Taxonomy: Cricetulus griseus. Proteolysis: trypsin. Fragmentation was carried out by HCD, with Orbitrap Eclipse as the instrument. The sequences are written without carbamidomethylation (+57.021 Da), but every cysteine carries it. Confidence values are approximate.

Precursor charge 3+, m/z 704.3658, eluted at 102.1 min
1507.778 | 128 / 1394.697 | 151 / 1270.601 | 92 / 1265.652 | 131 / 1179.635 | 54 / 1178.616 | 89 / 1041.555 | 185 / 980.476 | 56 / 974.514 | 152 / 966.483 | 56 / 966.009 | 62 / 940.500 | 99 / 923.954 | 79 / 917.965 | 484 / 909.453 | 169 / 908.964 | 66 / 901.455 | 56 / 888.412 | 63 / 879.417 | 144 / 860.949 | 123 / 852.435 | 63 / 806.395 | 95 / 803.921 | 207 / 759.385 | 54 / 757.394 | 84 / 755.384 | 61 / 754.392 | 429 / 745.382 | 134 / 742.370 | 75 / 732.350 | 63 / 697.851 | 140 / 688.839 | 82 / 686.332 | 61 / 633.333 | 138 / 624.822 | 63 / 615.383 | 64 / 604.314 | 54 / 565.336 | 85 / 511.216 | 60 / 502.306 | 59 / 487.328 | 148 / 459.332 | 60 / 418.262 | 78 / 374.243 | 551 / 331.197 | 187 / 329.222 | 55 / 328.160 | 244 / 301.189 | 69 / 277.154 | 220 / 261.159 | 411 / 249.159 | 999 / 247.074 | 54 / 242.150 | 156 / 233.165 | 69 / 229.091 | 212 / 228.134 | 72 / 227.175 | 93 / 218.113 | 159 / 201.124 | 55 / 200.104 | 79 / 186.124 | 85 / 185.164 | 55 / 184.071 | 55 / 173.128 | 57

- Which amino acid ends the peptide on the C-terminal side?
  Lysine (K)

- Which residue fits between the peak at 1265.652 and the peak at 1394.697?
  The step is 129.045; glutamate (E) has residue mass 129.043 and matches it.

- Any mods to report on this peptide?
  No reportable modification.

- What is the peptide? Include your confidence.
  YLNNVIESHTDFIFATVK [secure, 99%]

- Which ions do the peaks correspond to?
  y4-NH3++ at 201.124, LN internal at 228.134, NN internal at 229.091, FI-CO internal at 233.165, a2 at 249.159, FI internal at 261.159, b2 at 277.154, NNV internal at 328.160, y3-H2O at 329.222, y6-NH3++ at 331.197, y4 at 418.262, y5 at 565.336, b5 at 604.314, y11-NH3++ at 624.822, y11++ at 633.333, y12-H2O++ at 688.839, y12++ at 697.851, y13-H2O++ at 745.382, y13++ at 754.392, y14++ at 803.921, y15-NH3++ at 852.435, y15++ at 860.949, y16-H2O++ at 908.964, y16-NH3++ at 909.453, y16++ at 917.965, y8 at 940.500, y17-NH3++ at 966.009, y17++ at 974.514, y9 at 1041.555, y10 at 1178.616, y11 at 1265.652, y12 at 1394.697, y13 at 1507.778

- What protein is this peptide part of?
  Isoleucine--tRNA ligase, cytoplasmic (Iars1, G3HP24), residues 1021 to 1038.

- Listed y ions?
  y4, y5, y8, y9, y10, y11, y12, y13, y14, y15, y16 and y17.

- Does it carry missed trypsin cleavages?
  Missed sites: 0.

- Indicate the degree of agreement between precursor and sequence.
  Calculated m/z 704.3651 implies an error of +1.0 ppm.